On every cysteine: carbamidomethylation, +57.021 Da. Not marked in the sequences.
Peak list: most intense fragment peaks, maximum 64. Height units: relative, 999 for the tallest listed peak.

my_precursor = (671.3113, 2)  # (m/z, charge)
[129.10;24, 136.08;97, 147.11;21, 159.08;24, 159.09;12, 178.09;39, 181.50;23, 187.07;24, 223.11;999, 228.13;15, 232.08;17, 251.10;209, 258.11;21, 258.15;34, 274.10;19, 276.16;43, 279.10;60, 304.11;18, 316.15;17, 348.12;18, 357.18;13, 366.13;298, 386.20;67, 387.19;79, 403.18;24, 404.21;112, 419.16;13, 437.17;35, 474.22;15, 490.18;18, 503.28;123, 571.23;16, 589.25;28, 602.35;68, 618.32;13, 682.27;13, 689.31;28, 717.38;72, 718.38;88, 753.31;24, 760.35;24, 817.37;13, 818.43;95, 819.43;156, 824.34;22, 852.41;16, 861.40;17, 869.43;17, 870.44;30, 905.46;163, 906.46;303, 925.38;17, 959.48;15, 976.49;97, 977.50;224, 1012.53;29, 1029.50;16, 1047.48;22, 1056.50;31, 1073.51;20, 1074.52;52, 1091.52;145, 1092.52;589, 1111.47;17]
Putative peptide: SYDASTDVVQEK (prob. 99%)
Modifications: none | Chemical formula: C56H88N14O24 | Mass error: -1.1 ppm | Matched intensity: 61% | Bonds covered: 10 of 11 | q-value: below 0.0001 | From protein: Nucleolar protein 5, putative (TGME49_205510, S8F8S4) | Protein positions: 453-464 | Taxon: Toxoplasma gondii | Measured neutral mass: 1340.608 Da
Ions assigned:
129.10: y1-H2O
136.08: imm Y
147.11: y1
159.08: internal-AS
187.07: internal-DA
223.11: a2
228.13: internal-VQ
251.10: b2
258.11: internal-QE
258.15: y2-H2O
274.10: internal-DAS
276.16: y2
279.10: internal-YD
304.11: internal-STD
316.15: internal-TDV
348.12: b3-H2O
366.13: b3
386.20: y3-H2O
387.19: y3-NH3
403.18: internal-STDV
404.21: y3
419.16: b4-H2O
437.17: b4
503.28: y4
602.35: y5
717.38: y6
818.43: y7
905.46: y8
976.49: y9
1073.51: y10-H2O
1091.52: y10
Further peaks fit a co-eluting peptide: ACWTAAEACM[+15.9949]R (2+), giving b2 232.08, y5 682.27, y7 824.34, y8 925.38, y9 1111.47

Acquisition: This sample is of Toxoplasma gondii ME49 origin. Sample details: strain: ME49; extract: in-gel tryptic digest. Digestion protease: trypsin. Measured on Orbitrap Eclipse.